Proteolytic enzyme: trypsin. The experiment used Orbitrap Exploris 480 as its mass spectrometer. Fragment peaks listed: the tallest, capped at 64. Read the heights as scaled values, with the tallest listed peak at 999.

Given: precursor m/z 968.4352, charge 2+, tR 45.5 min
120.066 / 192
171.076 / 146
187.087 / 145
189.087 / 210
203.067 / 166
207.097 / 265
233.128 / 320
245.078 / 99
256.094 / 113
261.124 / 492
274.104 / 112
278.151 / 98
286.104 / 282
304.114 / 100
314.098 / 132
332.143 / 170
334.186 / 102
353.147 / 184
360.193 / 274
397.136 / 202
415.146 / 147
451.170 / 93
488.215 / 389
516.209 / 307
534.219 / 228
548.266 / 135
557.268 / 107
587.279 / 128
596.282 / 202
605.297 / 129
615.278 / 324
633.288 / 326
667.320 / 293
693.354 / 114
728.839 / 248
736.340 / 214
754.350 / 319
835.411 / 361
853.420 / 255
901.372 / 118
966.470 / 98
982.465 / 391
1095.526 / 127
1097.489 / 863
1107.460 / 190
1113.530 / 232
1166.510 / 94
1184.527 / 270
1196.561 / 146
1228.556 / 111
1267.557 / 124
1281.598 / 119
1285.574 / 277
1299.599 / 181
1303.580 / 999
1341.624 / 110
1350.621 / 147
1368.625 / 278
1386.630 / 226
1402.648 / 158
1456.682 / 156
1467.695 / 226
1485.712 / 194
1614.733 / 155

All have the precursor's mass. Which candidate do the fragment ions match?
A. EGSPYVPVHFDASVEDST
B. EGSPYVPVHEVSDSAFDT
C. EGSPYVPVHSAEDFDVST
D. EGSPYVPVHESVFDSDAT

A

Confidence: high, 99%
Ions assigned: y(1) = 120.066 | y(2)-H2O = 189.087 | internal-DS = 203.067 | y(2) = 207.097 | internal-PY-CO = 233.128 | internal-ED = 245.078 | b(3)-H2O = 256.094 | internal-PY = 261.124 | b(3) = 274.104 | y(3)-H2O = 304.114 | internal-PVH = 334.186 | b(4)-H2O = 353.147 | internal-PYV = 360.193 | y(4) = 451.170 | b(5)-H2O = 516.209 | b(5) = 534.219 | b(10)-H2O 2+ = 548.266 | b(10) 2+ = 557.268 | internal-PVHFD = 596.282 | a(6) = 605.297 | b(6)-H2O = 615.278 | b(6) = 633.288 | internal-PVHFDA = 667.320 | b(9) = 966.470 | b(10)-H2O = 1095.526 | y(10) = 1107.460 | b(10) = 1113.530 | b(11) = 1228.556 | b(12)-H2O = 1281.598 | y(12)-H2O = 1285.574 | b(12) = 1299.599 | y(12) = 1303.580 | b(13)-H2O = 1368.625 | b(13) = 1386.630 | y(13) = 1402.648 | b(14)-H2O = 1467.695 | b(14) = 1485.712 | b(15) = 1614.733